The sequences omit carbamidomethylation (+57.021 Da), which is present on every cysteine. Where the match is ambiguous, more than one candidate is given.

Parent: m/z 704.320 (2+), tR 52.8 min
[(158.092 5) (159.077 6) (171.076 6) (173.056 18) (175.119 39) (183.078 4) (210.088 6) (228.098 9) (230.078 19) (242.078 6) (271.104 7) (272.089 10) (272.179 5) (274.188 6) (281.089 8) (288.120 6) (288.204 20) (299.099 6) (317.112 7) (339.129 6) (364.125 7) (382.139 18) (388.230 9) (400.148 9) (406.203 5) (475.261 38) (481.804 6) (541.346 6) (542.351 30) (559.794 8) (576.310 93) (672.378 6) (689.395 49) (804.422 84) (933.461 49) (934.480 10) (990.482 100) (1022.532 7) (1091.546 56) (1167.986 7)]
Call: GDGSTGEDITSNVR
ID confidence: 99%
Formula: C54H90N18O26
Share of listed intensity explained: 76%
Cleavages seen: 12 of 13
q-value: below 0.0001
Source protein: DNA ligase (ligA, Q9I3I4)
Position in protein: 150-163
Protein's organism: Pseudomonas aeruginosa
Precursor neutral mass: 1406.625 Da
Residues whose order the peaks leave open: G1-D2
Peak labels: 175.119 is y1, 274.188 is y2, 388.230 is y3, 475.261 is y4, 576.310 is y5, 689.395 is y6, 804.422 is y7, 933.461 is y8, 990.482 is y9, 1091.546 is y10, 173.056 is b2, 230.078 is b3, 317.112 is b4, 158.092 is y1-NH3, 672.378 is y6-NH3, 299.099 is b4-H2O, 400.148 is b5-H2O, 159.077 is internal TG, 288.120 is internal TGE

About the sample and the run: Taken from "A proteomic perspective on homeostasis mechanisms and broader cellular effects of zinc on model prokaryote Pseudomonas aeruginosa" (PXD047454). The analysed material came from Pseudomonas aeruginosa PAO1. Sample details: material: cells; medium: M9 minimal medium; time: 16 h (mid-log phase). Proteins were subjected to digestion with trypsin. The spectra were recorded on Q Exactive.